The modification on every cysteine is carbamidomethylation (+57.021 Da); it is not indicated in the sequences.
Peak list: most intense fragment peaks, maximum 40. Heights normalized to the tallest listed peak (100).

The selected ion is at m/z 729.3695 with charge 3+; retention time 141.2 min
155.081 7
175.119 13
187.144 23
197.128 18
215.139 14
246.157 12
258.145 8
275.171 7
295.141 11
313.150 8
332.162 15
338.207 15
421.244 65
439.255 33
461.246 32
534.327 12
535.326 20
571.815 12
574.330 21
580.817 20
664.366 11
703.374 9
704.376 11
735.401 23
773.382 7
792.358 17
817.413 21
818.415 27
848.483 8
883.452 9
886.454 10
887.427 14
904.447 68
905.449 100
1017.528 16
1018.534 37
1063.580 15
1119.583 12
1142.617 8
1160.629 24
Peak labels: y2 +QK = 275.17, y4 +FI = 535.33, y5 +E = 664.37, y6 +A = 735.40, y7 +L = 848.48, y10 +GGT = 1063.58, y11 +P = 1160.63, y11^2 = 580.82, b3 +ALM(ox) = 332.16, b7 = 792.36, y2-17 = 258.15, y11-18 = 1142.62, y11-18^2 = 571.82, internal PGGT = 313.15
ID: ALM(ox)IAM(ox)EYAPGGTLAEFIQK
How sure: highly likely, 90%
Matched intensity: 24% | Cleavages seen: 9 of 19 | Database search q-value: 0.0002 | Source protein: Serine/threonine-protein kinase Nek8 (Nek8, Q91ZR4) | Protein positions: 75-94 | Observed mass: 2185.087 Da | Order not shown by the fragments: A1-M3, I4-E7, Y8-A9, G11-T13, F17-I18, Q19-K20

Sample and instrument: The biological source of the sample is Mus musculus. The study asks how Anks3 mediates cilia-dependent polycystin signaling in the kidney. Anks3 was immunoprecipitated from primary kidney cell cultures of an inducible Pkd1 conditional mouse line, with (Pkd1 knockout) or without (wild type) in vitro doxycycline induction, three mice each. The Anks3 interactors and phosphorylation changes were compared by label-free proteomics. Conditions of this sample: strain: Pkd1 flox/flox; Pax8rtTA; TetOCre; material: primary kidney cell culture; extract: anti-Anks3 immunoprecipitate, 75 kDa gel band. Digestion protease: trypsin. The peptides were measured on Q Exactive Plus.